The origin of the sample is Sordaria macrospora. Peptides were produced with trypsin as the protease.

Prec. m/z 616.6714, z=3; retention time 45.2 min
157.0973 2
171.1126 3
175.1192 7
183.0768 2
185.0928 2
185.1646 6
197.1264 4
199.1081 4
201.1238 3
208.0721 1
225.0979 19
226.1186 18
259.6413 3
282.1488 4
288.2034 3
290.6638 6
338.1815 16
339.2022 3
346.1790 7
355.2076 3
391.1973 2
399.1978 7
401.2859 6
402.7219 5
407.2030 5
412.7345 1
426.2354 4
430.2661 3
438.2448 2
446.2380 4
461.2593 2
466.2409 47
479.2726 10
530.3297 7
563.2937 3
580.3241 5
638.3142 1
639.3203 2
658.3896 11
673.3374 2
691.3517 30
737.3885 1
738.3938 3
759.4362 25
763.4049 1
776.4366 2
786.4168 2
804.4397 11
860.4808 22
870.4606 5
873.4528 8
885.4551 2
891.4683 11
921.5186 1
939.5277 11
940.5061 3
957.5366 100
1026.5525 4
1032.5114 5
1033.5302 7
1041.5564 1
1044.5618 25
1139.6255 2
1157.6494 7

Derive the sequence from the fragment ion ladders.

Given a precursor m/z of 616.6714 and a charge of 3+, the neutral mass equals 1846.992 Da.

Beginning at water plus a proton (19.018), read the y ions from the C-terminus:
y1 175.1192: +156.1014 = R
y2 288.2034: +113.0842 = L/I
y3 401.2859: +113.0825 = L/I
y4 530.3297: +129.0438 = E
y5 658.3896: +128.0599 = Q
y6 759.4362: +101.0466 = T
y7 860.4808: +101.0446 = T
y8 957.5366: +97.0558 = P
y9 1044.5618: +87.0252 = S
y10 1157.6494: +113.0876 = L/I
From the end of the y ladder to the whole peptide (MH+): 690.35 = a stretch that the mass alone does not identify

b ladder, starting at 1.007 for a proton, read from the N-terminus:
b2 225.0979: +224.0906 = a mass that would fit H + S
b3 338.1815: +113.0836 = L/I
b4 466.2409: +128.0594 = Q
b5 563.2937: +97.0528 = P
b6 691.3517: +128.0580 = Q
b7 804.4397: +113.0880 = L/I
b8 891.4683: +87.0286 = S

What the steps support is [224.0906 Da]LQPQLSPTTQELLR; they leave the rest open. Each L may be isoleucine.

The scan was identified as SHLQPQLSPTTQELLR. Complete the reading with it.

224.0906 = SH (calculated 224.091)
Total: 1846.990 Da calculated, 1846.992 Da from the precursor.

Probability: 99%
What each peak is:
- 175.1192: y1
- 288.2034: y2
- 401.2859: y3
- 530.3297: y4
- 658.3896: y5
- 759.4362: y6
- 860.4808: y7
- 957.5366: y8
- 479.2726: y8++
- 1044.5618: y9
- 1157.6494: y10
- 225.0979: b2
- 338.1815: b3
- 466.2409: b4
- 563.2937: b5
- 282.1488: b5++
- 691.3517: b6
- 346.1790: b6++
- 804.4397: b7
- 402.7219: b7++
- 891.4683: b8
- 446.2380: b8++
- 939.5277: y8-H2O
- 940.5061: y8-NH3
- 1026.5525: y9-H2O
- 673.3374: b6-H2O
- 873.4528: b8-H2O
- 438.2448: a4
- 776.4366: a7
- 157.0973: internal SP-CO
- 171.1126: internal PT-CO
- 185.0928: internal SP
- 199.1081: internal PT
- 201.1238: internal LS
- 226.1186: internal QP
- 339.2022: internal LQP
- 426.2354: internal PQLS